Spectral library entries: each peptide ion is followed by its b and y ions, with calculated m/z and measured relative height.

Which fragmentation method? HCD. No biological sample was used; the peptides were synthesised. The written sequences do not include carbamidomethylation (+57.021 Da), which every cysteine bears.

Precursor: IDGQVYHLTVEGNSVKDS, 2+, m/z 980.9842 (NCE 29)
{229.118, 18} [b2]
{286.140, 6} [b3]
{349.172, 100} [y3]
{414.198, 29} [b4]
{448.240, 18} [y4]
{513.267, 18} [b5]
{535.272, 9} [y5]
{643.323, 6} [y12++]
{649.315, 6} [y6]
{676.330, 12} [b6]
{706.337, 29} [y7]
{713.852, 6} [b13++]
{724.854, 6} [y13++]
{757.368, 24} [b14++]
{813.389, 47} [b7]
{835.379, 24} [y8]
{838.418, 9} [y15++]
{866.929, 65} [y16++]
{924.442, 18} [y17++]
{926.473, 44} [b8]
{928.463, 76} [b17++]
{934.448, 18} [y9]
{1027.521, 29} [b9]
{1035.495, 38} [y10]
{1126.589, 24} [b10]
{1148.579, 29} [y11]
{1255.632, 35} [b11]
{1285.638, 41} [y12]
{1312.653, 6} [b12]
{1426.696, 9} [b13]
{1448.702, 32} [y13]
{1513.728, 15} [b14]
{1612.797, 21} [b15]

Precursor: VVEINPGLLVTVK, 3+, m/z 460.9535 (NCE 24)
{147.113, 72} [y1]
{199.144, 49} [b2]
{328.187, 45} [b3]
{413.773, 31} [y8++]
{441.271, 27} [b4]
{446.297, 35} [y4]
{470.795, 19} [y9++]
{555.314, 98} [b5]
{559.381, 66} [y5]
{672.465, 37} [y6]
{709.388, 100} [b7]
{729.487, 19} [y7]
{822.472, 36} [b8]
{826.540, 16} [y8]

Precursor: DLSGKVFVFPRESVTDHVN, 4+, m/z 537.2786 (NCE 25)
{133.061, 6} [y1]
{229.118, 10} [b2]
{232.129, 1} [y2]
{434.214, 1} [y11+++]
{501.267, 1} [b5]
{528.757, 3} [y9++]
{577.283, 17} [y10++]
{585.263, 2} [y5]
{591.981, 1} [y15+++]
{600.335, 2} [b6]
{610.988, 6} [y16+++]
{639.999, 100} [y17+++]
{650.818, 13} [y11++]
{677.693, 1} [y18+++]
{700.352, 8} [y12++]
{731.888, 2} [b13++]
{747.404, 3} [b7]
{773.886, 7} [y13++]
{823.420, 5} [y14++]
{846.472, 3} [b8]